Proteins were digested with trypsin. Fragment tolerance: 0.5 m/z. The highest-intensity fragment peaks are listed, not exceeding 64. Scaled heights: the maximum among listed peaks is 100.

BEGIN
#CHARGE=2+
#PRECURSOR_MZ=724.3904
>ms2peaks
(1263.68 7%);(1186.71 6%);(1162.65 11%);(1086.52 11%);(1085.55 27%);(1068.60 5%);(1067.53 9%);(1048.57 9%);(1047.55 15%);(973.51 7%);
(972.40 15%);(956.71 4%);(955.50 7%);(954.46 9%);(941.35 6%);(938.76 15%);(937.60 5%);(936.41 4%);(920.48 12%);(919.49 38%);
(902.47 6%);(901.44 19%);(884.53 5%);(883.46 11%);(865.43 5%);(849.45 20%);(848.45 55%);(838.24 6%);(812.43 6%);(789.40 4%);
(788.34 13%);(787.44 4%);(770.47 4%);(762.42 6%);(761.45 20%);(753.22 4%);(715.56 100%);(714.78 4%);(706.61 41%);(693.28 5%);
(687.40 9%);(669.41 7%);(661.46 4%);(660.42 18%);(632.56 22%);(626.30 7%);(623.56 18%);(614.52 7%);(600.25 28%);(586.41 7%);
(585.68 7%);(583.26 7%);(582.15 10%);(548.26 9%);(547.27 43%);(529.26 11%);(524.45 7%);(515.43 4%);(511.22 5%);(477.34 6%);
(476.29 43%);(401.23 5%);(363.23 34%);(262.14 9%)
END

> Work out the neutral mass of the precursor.
Applying (m/z − 1.00728) × 2 yields 1446.766 Da.

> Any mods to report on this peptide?
No modifications to list.

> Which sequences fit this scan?
* ALTDQASTLALTSR, probability 0.99

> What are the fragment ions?
262.14	y2
363.23	y3
476.29	y4
547.27	y5
660.42	y6
761.45	y7
848.45	y8
919.49	y9
1047.55	y10
524.45	y10^2+
1162.65	y11
1263.68	y12
632.56	y12^2+
401.23	b4
529.26	b5
600.25	b6
687.40	b7
788.34	b8
901.44	b9
972.40	b10
1085.55	b11
1186.71	b12
511.22	b5-H2O
669.41	b7-H2O
770.47	b8-H2O
883.46	b9-H2O
954.46	b10-H2O
1067.53	b11-H2O
582.15	b6-H2O or y11^2+
715.56	parent-H2O^2+
477.34	y4 13C
548.26	y5 13C
661.46	y6 13C
762.42	y7 13C
789.40	b8 13C
849.45	y8 13C
920.48	y9 13C
973.51	b10 13C
1048.57	y10 13C
1086.52	b11 13C

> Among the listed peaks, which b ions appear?
b4, b5, b6, b7, b8, b9, b10, b11 and b12.

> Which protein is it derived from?
Ornithine aminotransferase (A0A8W8IR71), residues 125 to 138 (other genes whose proteins hold it: 3).

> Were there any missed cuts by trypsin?
Count: 0.

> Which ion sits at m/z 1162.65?
m/z 1162.65 is due to y11, that is, the last 11 residues (DQASTLALTSR), charge 1+.